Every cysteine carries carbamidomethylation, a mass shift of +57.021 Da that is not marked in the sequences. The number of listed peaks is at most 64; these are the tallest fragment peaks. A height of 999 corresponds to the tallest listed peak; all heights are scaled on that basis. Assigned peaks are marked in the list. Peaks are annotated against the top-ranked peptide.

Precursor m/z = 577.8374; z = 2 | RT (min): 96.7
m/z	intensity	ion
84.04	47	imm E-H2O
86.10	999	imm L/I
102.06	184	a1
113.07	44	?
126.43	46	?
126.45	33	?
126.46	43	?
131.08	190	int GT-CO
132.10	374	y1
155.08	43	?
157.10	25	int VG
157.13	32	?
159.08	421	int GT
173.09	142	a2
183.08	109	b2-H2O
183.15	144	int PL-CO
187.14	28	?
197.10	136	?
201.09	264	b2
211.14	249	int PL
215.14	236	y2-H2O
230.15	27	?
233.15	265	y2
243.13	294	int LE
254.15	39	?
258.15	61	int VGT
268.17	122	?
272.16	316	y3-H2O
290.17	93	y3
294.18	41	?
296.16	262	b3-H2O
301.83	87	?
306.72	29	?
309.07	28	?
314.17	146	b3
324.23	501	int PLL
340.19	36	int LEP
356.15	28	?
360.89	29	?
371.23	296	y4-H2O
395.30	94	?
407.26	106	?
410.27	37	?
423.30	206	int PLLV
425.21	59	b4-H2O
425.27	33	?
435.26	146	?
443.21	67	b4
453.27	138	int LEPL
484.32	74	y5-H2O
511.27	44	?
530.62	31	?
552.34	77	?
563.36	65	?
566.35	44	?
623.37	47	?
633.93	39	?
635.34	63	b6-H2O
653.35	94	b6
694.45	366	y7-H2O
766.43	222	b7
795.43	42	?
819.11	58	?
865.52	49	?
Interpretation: EALEPLLVGTL
Match confidence: near certain
Could also be: none close
Modified residues: none; Molecular formula: C53H91N11O17; Cleavages seen: 8 of 10; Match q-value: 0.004; From protein: Cytochrome b5 heme-binding domain-containing protein (SMACR_06333, A0A8S9A207); Organism: Sordaria macrospora; Measured neutral mass: 1153.660 Da; Termini: one end was not made by the enzyme; Order taken from the database: E1-A2, P5-L6

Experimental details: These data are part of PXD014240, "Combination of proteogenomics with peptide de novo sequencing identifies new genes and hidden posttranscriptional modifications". Sample origin: Sordaria macrospora. The sample: strain: R19027 (wild type); genotype: wild type; genome: PRJNA391581; material: mycelium; time: 7 days; medium: BMM liquid medium; method: trypsin digestion, pH 8. The protease used was trypsin.